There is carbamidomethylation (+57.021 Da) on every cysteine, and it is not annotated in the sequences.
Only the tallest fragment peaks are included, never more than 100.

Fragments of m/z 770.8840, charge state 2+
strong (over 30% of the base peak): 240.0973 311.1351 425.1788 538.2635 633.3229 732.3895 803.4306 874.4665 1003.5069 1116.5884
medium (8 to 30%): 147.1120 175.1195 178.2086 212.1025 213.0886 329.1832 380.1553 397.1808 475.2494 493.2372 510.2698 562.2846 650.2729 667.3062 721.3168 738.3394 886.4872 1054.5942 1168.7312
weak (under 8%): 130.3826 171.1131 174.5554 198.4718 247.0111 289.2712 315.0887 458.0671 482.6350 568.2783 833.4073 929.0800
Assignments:
147.1120  y1
171.1131  internal AV
212.1025  a2
240.0973  b2
311.1351  b3
329.1832  internal AVAS
397.1808  a4
425.1788  b4
475.2494  y4
510.2698  a5
538.2635  b5
562.2846  y5
633.3229  y6
650.2729  b6-NH3
667.3062  b6
721.3168  b7-NH3
732.3895  y7
738.3394  b7
803.4306  y8
874.4665  y9
1003.5069  y10
1116.5884  y11
Top hit: (pyro)-QQANLEAAVASAQEK, probability 99%
Modified residues: cyclisation to pyroglutamate on the N-terminus
Calculated mass: 1539.7529 Da
Explained intensity: 81%
Bonds covered: 11 of 14
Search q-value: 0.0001
From protein: Structural maintenance of chromosomes protein (LOC113499145, A0A7E5W3U5)
Residues: 847-861
Species: Trichoplusia ni
Observed mass: 1539.753 Da
Order not shown by the fragments: Q1-Q2, A12-E14

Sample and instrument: Organisms in this study: Spodoptera frugiperda and Trichoplusia ni. Experimental condition: strain: High Five; material: cells; extract: tryptic peptides, high pH reversed-phase prefractionated; method: MaxQuant Andromeda peak list, HCD FTMS. Digestion protease: trypsin. These are deconvoluted peaks, so an ion of higher charge, the precursor included, can appear at its 1+ m/z.